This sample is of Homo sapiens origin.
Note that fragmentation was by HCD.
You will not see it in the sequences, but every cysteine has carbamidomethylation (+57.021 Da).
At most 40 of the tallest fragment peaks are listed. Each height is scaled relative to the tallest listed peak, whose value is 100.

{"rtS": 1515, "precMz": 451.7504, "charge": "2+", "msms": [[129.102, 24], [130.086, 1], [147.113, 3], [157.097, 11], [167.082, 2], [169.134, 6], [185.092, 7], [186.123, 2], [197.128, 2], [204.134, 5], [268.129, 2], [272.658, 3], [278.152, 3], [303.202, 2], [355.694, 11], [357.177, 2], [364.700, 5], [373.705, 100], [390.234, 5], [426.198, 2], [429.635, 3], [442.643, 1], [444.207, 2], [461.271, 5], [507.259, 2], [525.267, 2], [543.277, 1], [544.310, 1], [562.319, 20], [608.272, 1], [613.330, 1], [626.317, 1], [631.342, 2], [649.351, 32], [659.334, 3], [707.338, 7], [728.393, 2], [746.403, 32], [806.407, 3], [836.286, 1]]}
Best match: GVPSTASVGK
How sure: very high, 99%
Modified residues: none; Formula: C38H67N11O14; Calculated mass: 901.4869 Da; Matched intensity: 86%; Bond coverage: 8 of 9; Source protein: Protein ITPRID2 (ITPRID2, P28290); Residues: 1128-1137
Assignments:
129.102 → a2
130.086 → y1-NH3
147.113 → y1
157.097 → b2
167.082 → internal PS-H2O
169.134 → internal VP-CO
185.092 → internal PS
186.123 → y2-H2O
197.128 → internal VP
204.134 → y2
272.658 → y6-H2O++
303.202 → y3
357.177 → internal PSTA
364.700 → y8-H2O++
373.705 → y8++
390.234 → y4
444.207 → internal PSTAS
461.271 → y5
543.277 → internal PSTASV
544.310 → y6-H2O
562.319 → y6
631.342 → y7-H2O
649.351 → y7
728.393 → y8-H2O
746.403 → y8